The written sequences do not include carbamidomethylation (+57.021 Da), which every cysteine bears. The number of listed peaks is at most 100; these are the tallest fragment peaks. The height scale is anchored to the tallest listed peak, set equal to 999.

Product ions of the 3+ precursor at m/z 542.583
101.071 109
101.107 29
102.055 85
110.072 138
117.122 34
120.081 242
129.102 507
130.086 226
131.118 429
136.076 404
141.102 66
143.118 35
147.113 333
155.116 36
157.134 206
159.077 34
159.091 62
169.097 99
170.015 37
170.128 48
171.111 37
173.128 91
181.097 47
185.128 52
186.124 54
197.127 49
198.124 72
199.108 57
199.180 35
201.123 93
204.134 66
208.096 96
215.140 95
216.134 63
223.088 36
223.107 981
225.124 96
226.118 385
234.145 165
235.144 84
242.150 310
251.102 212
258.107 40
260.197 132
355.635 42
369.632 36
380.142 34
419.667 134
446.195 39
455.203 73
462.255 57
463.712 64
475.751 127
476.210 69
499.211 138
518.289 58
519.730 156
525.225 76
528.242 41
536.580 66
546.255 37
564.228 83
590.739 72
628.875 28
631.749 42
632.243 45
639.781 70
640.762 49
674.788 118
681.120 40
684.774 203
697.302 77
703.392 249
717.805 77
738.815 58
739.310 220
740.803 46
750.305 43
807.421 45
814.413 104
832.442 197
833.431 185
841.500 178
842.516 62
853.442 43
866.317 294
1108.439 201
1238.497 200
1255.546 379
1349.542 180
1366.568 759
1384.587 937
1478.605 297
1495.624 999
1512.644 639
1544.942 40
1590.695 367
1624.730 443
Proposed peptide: LQEAEEQIEAVNSK with a calcium ion in place of two protons (+37.947 Da); the site is not settled
Confidence: very likely
Observed mass: 1624.727 Da
Interpreted peaks:
147.113 y1
234.145 y2
518.289 y5
528.242 y9++
1255.546 y11
1384.587 y12
1512.644 y13
242.150 b2
866.317 b7
1108.439 b9
129.102 y1-H2O
130.086 y1-NH3
216.134 y2-H2O
519.730 y9-NH3++
1366.568 y12-H2O
1495.624 y13-NH3
225.124 b2-NH3
536.580 p-H2O+++
101.071 Imm-Q
101.107 Imm-K
102.055 Imm-E

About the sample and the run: Material from Danio rerio was analysed. Sample details: material: larval heads. Digested with trypsin. MS/MS acquired on Q Exactive. Where isotope peaks gave a fragment's charge, it was converted to its singly charged m/z.